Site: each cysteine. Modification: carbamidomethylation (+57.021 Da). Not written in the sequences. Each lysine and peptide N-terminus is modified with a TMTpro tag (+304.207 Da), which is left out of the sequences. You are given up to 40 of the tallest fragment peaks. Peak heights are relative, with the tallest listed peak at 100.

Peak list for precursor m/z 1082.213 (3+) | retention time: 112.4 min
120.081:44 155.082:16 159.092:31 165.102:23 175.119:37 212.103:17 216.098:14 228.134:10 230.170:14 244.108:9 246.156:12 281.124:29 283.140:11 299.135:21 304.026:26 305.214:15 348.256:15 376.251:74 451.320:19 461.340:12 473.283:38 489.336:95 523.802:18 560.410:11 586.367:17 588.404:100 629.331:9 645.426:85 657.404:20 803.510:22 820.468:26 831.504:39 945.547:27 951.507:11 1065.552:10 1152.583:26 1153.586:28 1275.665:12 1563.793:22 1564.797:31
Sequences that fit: {"ALVGWNTGDGVFCPGGSISNMYAINLAR": "99%"}
Elemental formula: C137[13C]7H223N37[15N]2O42S2 | Share of listed intensity explained: 86% | Bond coverage: 17 of 27 | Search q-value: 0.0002 | Precursor neutral mass: 3243.617 Da | Residues whose order the peaks leave open: T7-G10, V11-C13, P14-I18, N25-L26
Peak annotations: immonium F (120.081), internal PG (155.082), immonium W (159.092), y1 (175.119), internal PGG (212.103), internal NT (216.098), internal IN (228.134), internal GW (244.108), y2 (246.156), internal PGGS (299.135), whole tag (305.214), a1 (348.256), b1 (376.251), a2 (461.340), y4 (473.283), b2 (489.336), a3 (560.410), y5 (586.367), b3 (588.404), b4 (645.426), y6 (657.404), a5 (803.510), y7 (820.468), b5 (831.504), b6 (945.547), y8 (951.507), y9 (1065.552), y10 (1152.583), y10 iso1 (1153.586), b10 (1275.665), y15 (1563.793), y15 iso1 (1564.797)

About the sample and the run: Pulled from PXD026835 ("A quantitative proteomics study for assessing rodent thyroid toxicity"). Sample: Rattus norvegicus. The sample: strain: Wistar (RjHan:WI), male; material: liver; fraction: 1. Proteolysis: trypsin. Recorded with HCD fragmentation (instrument: Q Exactive HF).